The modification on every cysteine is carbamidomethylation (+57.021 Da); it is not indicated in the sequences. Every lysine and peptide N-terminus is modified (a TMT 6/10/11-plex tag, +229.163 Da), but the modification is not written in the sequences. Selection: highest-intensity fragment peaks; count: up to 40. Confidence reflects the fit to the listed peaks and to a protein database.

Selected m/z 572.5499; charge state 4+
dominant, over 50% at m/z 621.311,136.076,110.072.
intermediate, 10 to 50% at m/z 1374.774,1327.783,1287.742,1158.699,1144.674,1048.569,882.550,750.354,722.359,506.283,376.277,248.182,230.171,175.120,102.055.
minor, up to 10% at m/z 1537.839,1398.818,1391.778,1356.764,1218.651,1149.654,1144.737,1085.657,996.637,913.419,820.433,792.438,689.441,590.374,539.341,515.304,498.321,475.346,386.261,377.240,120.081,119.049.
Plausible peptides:
* FEDEYSEYLKHNVR [0.99]
Formula: C98[13C]8H157N23[15N]2O31; Precursor error: +0.8 ppm; Cleavages seen: 10 of 13; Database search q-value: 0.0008; Protein match: Peptidyl-prolyl cis-trans isomerase-like 3 (PPIL3, Q9H2H8); Observed mass: 2286.170 Da; Order taken from the database: K10-V13
Ion assignments: 102.055 imm. E | 110.072 imm. H | 120.081 imm. F | 136.076 imm. Y | 175.120 y1 | 230.171 tag ion | 377.240 b1 | 498.321 y6^2+ | 506.283 b2 | 621.311 b3 | 722.359 a4 | 750.354 b4 | 882.550 y5 | 913.419 b5 | 1158.699 y7 | 1287.742 y8 | 1356.764 y9-18 | 1374.774 y9 | 1537.839 y10

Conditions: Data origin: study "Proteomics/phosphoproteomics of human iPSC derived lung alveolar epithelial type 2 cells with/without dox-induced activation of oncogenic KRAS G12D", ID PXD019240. The sample was obtained from Homo sapiens. Recorded for this sample: strain: iPSC line with NKX2-1 GFP and SFTPC tdTomato reporters; material: iPSC-derived alveolar epithelial type 2 cells; genotype: doxycycline-inducible KRAS G12D in AAVS1; extract: whole proteome; tmt mix: doxycycline vs vehicle. The peptides come from proteins digested with trypsin. Measurements were performed with Q Exactive HF-X as the instrument. Peaks come from MaxQuant's processed lists, in which most multiply charged fragments are given as 1+.